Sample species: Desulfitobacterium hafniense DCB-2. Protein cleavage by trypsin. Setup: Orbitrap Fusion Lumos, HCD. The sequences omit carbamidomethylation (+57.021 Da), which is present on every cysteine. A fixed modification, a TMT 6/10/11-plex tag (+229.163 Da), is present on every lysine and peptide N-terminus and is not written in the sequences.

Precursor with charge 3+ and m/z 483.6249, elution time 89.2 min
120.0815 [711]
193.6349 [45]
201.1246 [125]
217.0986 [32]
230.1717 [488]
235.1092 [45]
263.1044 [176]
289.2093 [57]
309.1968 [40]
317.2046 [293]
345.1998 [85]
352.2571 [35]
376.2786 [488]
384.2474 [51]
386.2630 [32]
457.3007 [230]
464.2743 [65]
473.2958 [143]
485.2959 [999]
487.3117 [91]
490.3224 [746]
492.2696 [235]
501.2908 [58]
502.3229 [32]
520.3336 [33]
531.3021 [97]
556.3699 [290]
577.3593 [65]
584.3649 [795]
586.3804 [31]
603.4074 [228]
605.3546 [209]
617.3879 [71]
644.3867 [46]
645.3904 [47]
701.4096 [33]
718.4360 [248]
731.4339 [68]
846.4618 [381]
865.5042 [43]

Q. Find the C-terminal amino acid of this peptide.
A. K, that is, lysine.

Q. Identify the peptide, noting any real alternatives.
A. SPAVFDLNK
How sure: 99%
Lower-ranked matches: none close

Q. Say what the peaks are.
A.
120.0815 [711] [imm. F]
193.6349 [45] [?]
201.1246 [125] [?]
217.0986 [32] [?]
230.1717 [488] [whole tag]
235.1092 [45] [int FD-CO]
263.1044 [176] [int FD]
289.2093 [57] [a1]
309.1968 [40] [?]
317.2046 [293] [b1]
345.1998 [85] [?]
352.2571 [35] [?]
376.2786 [488] [y1]
384.2474 [51] [?]
386.2630 [32] [a2]
457.3007 [230] [a3]
464.2743 [65] [?]
473.2958 [143] [y2-NH3]
485.2959 [999] [b3]
487.3117 [91] [?]
490.3224 [746] [y2]
492.2696 [235] [?]
501.2908 [58] [?]
502.3229 [32] [?]
520.3336 [33] [?]
531.3021 [97] [?]
556.3699 [290] [a4]
577.3593 [65] [?]
584.3649 [795] [b4]
586.3804 [31] [y3-NH3]
603.4074 [228] [y3]
605.3546 [209] [?]
617.3879 [71] [?]
644.3867 [46] [?]
645.3904 [47] [?]
701.4096 [33] [y4-NH3]
718.4360 [248] [y4]
731.4339 [68] [b5]
846.4618 [381] [b6]
865.5042 [43] [y5]

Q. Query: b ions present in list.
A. b1, b3, b4, b5 and b6.